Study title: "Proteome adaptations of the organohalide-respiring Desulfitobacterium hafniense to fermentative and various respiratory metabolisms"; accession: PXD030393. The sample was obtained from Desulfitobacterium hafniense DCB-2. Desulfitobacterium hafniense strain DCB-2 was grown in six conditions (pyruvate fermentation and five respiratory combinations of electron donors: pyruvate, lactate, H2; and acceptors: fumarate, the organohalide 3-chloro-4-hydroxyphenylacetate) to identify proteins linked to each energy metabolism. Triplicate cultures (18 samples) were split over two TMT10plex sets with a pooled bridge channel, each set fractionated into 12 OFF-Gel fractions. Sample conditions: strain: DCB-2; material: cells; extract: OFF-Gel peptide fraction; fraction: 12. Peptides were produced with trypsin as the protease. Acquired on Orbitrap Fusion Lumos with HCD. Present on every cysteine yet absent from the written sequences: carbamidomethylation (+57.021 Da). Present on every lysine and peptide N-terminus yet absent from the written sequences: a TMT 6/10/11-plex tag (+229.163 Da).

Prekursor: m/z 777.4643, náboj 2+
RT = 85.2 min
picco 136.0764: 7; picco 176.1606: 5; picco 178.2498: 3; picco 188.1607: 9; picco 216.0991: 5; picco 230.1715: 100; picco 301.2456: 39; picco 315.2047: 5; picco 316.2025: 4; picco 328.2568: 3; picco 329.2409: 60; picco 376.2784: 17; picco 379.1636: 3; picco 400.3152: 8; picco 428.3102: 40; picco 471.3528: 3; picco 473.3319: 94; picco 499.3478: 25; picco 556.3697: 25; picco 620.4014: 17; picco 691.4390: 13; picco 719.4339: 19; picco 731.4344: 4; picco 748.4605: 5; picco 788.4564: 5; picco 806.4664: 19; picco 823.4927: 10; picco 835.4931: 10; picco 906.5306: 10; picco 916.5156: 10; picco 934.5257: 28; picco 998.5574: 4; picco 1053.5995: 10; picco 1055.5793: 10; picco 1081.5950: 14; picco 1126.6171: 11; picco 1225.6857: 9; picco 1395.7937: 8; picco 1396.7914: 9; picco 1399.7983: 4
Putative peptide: VVAGYSQFPK
Match probability: 99%
Chemical formula: C68[13C]8H118N14[15N]2O18
Bond coverage: 9 of 9
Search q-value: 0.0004
Protein: Aliphatic sulfonates family ABC transporter, periplsmic ligand-binding protein (Dhaf_3641, B8FQX1)
Residues: 119-128
Organism: Desulfitobacterium hafniense
Residues whose order the peaks leave open: none
Assigned peaks:
  376.28 y1
  473.33 y2
  620.40 y3
  748.46 y4
  835.49 y5
  998.56 y6
  1055.58 y7
  1126.62 y8
  1225.69 y9
  329.24 b1
  428.31 b2
  499.35 b3
  556.37 b4
  719.43 b5
  806.47 b6
  934.53 b7
  1081.60 b8
  731.43 y4-NH3
  788.46 b6-H2O
  916.52 b7-H2O
  301.25 a1
  400.32 a2
  471.35 a3
  691.44 a5
  906.53 a7
  1053.60 a8
  216.10 int(SQ)
  379.16 int(YSQ)
  136.08 Imm-Y
  230.17 tag ion